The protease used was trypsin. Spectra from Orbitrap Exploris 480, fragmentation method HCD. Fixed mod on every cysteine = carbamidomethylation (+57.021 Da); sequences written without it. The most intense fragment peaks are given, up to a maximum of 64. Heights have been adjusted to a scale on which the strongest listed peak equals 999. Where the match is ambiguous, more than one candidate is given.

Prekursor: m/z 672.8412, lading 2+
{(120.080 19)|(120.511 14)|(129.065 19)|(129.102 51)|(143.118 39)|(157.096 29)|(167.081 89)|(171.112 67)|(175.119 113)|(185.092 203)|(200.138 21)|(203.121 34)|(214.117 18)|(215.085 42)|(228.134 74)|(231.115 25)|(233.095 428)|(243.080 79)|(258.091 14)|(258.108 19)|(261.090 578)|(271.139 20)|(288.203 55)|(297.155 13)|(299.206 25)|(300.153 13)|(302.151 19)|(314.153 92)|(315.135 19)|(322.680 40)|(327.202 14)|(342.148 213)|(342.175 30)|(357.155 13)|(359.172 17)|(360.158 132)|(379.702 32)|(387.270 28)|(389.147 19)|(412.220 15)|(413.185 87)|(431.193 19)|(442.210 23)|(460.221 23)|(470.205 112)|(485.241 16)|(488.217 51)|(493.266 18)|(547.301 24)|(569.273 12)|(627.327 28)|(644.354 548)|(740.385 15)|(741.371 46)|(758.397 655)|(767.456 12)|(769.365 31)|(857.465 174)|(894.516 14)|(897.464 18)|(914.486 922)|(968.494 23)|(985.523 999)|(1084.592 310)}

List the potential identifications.
EMVAGVNPCVIR
How sure: near certain
Alternative assignments: none

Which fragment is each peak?
int(AG) 129.065, int(GV-CO) 129.102, int(VA-CO) 143.118, int(GV) 157.096, int(VA) 171.112, y1 175.119, int(MV-CO) 203.121, int(VN) 214.117, int(VAG) 228.134, int(MV) 231.115, a2 233.095, b2-H2O 243.080, int(PC) 258.091, b2 261.090, int(GVN) 271.139, y2 288.203, int(MVA) 302.151, int(VAGV) 327.202, b3-H2O 342.148, int(AGVN) 342.175, int(MVAG) 359.172, b3 360.158, y6^2 379.702, y3 387.270, b4-H2O 413.185, b4 431.193, a5 460.221, b5-H2O 470.205, b5 488.217, y9^2 493.266, y4 547.301, b6-H2O 569.273, y5-NH3 627.327, y5 644.354, y6-NH3 741.371, y6 758.397, y7 857.465, y8-NH3 897.464, y8 914.486, y9-NH3 968.494, y9 985.523, y10 1084.592

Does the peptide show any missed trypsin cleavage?
Count: 0.

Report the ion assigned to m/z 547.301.
The ion observed at m/z 547.301 is y4. It represents the last 4 residues (CVIR), charge 1+.

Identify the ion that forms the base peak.
The ion y9 accounts for m/z 985.523: the last 9 residues (AGVNPCVIR), charge 1+.

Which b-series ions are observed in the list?
b2, b3, b4 and b5.